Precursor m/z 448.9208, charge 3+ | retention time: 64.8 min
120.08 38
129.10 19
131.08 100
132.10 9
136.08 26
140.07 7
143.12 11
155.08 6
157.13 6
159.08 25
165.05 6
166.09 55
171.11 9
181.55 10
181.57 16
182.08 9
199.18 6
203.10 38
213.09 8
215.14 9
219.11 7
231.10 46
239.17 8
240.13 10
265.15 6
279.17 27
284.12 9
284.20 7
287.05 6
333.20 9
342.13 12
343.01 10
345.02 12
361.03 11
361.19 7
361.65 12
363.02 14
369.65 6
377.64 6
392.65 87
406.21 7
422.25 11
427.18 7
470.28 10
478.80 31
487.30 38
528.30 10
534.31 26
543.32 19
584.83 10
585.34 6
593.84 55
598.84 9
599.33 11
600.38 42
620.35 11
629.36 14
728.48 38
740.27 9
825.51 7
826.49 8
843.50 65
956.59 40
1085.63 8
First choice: SATELDKIRQAL
Probability: 99%
Modified residues: none | Elemental formula: C57H101N17O20 | Precursor error: -0.2 ppm | Cleavages seen: 9 of 11 | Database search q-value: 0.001 | Protein: Cytoplasmic dynein 1 heavy chain 1 (DYNC1H1, Q14204) | Measured neutral mass: 1343.741 Da
Annotation: a2 (131.08); y1 (132.10); b2 (159.08); int. TE-CO (203.10); int. TE-H2O (213.09); int. TE (231.10); y7 2+ (422.25); y8 2+ (478.80); y4 (487.30); y9-H2O 2+ (534.31); y9 2+ (543.32); y10-H2O 2+ (584.83); y10 2+ (593.84); y5 (600.38); y11-H2O 2+ (620.35); y11 2+ (629.36); y6 (728.48); y7 (843.50); y8 (956.59); y9 (1085.63)

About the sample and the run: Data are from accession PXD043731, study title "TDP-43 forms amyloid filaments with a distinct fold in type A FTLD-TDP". The analysed material came from Homo sapiens. Sarkosyl-insoluble, pronase-treated TDP-43 filaments dissolved in HFIP, reduced, alkylated, chymotrypsin-digested, STAGE-tip fractionated; nanoLC C18 (HSS T3) on Orbitrap Eclipse, DDA HCD MS2. The proteins underwent chymotrypsin digestion. Recorded with HCD fragmentation (instrument: Orbitrap Eclipse).